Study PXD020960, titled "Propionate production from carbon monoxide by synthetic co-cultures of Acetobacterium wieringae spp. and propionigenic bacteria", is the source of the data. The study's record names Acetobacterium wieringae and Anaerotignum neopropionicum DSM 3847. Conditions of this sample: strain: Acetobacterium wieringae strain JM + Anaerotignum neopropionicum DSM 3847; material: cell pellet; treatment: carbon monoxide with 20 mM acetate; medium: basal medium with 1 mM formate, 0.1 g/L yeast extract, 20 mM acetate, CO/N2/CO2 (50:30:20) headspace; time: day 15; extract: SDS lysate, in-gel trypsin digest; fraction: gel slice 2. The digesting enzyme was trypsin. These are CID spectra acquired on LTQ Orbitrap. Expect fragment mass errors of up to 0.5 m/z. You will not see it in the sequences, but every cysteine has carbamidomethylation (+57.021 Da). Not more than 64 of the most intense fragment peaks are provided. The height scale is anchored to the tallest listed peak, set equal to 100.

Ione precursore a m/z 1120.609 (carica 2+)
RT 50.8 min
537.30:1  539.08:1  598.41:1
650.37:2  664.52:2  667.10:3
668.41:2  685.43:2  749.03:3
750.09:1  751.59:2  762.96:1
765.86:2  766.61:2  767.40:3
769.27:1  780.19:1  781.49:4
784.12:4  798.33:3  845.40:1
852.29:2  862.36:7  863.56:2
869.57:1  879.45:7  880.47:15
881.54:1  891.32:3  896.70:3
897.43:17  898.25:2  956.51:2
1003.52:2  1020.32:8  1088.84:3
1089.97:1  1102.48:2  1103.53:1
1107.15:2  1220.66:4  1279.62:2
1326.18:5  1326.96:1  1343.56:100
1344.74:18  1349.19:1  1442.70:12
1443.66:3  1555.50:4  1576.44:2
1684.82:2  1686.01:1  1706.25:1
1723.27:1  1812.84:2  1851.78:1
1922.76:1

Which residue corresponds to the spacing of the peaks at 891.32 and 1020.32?
Subtraction gives 129.00, which matches the residue mass of glutamate (E) (129.04).

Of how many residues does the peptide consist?
20 residues in total.

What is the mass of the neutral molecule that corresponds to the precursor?
The m/z less the proton mass (1.00728), all multiplied by 2, is 2239.203 Da.

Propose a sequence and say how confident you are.
ISNIQELVPLLEQVM(+15.99)QANGK 99%

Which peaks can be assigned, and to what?
667.10,b6-18
781.49,b7-17
798.33,b7
879.45,b8-18
880.47,b8-17
881.54,b8-17 M+1
891.32,y8
897.43,b8
898.25,b8 M+1
1020.32,y9
1220.66,b11
1343.56,y12
1344.74,y12 M+1
1442.70,y13
1443.66,y13 M+1
1684.82,y15
1686.01,y15 M+1

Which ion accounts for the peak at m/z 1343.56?
Ion: y12. m/z: 1343.56. Corresponds to the last 12 residues (PLLEQVMQANGK), charge 1+.

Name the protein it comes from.
Chaperonin GroEL (groL, A0A136WF42, Anaerotignum neopropionicum), residues 225 to 244.

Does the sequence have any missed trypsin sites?
None were missed.

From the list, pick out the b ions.
b7, b8 and b11.